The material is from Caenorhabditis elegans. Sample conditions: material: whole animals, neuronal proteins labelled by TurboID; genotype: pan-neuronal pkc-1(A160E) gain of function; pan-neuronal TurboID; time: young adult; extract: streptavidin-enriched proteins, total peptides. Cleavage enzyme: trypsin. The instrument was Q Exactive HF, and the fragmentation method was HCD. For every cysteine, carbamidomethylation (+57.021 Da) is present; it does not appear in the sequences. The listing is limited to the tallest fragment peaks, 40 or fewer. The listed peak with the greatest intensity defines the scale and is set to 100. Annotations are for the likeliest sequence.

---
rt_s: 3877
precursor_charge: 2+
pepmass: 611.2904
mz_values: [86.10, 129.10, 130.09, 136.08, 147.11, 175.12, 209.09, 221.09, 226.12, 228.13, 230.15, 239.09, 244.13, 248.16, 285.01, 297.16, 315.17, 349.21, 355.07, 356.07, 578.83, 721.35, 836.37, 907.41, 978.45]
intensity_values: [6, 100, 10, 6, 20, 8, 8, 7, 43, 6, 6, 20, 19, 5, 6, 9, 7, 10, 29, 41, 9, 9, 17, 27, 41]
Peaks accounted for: 147.11 is y1; 248.16 is y2; 349.21 is y3; 721.35 is y6; 836.37 is y7; 907.41 is y8; 978.45 is y9; 244.13 is b2; 315.17 is b3; 129.10 is y1-H2O; 130.09 is y1-NH3; 230.15 is y2-H2O; 226.12 is b2-H2O; 297.16 is b3-H2O
Best match: DKAADAWDTTK, 99%
Modified residues: none; Molecular formula: C52H80N14O20; Theoretical neutral mass: 1220.5673 Da; Precursor error: -0.9 ppm; Matched intensity: 69%; From protein: Plant Late Embryo Abundant (LEA) related (lea-1, H2FLL1); Location: 600-610; Species: Caenorhabditis elegans; Observed mass: 1220.566 Da; Residues whose order the peaks leave open: D1-K2, A6-D8